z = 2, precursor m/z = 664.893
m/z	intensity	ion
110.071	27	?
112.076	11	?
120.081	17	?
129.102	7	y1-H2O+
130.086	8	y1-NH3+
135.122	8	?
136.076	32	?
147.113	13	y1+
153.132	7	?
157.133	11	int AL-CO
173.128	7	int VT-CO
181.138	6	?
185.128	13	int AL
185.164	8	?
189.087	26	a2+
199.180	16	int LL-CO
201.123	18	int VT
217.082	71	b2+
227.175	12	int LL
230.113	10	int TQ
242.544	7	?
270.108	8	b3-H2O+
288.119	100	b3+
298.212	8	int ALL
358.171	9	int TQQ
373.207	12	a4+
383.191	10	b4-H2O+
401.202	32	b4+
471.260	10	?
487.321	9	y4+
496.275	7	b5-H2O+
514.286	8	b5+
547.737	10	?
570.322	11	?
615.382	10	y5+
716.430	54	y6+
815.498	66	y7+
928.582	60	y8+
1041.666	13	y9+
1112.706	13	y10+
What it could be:
  SEALLVTQQLVK | confident
PTMs: none
Theoretical neutral mass: 1327.7711 Da
Explained intensity: 80%
Source protein: Cullin-associated NEDD8-dissociated protein 1 (CAND1, Q86VP6)
Measured neutral mass: 1327.771 Da
Stretches of unproven order: S1-E2, Q9-V11

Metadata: Sample source (organism): Homo sapiens. The sample: strain: HCA2-hTert; material: primary fibroblasts; genotype: ATG7 knockout; treatment: heavy SILAC labeling (13C6 Arg, 13C6 Lys); time: 6 days of labeling; medium: SILAC MEM with 15% dialyzed FBS; setting: confluent quiescent culture. These are HCD spectra.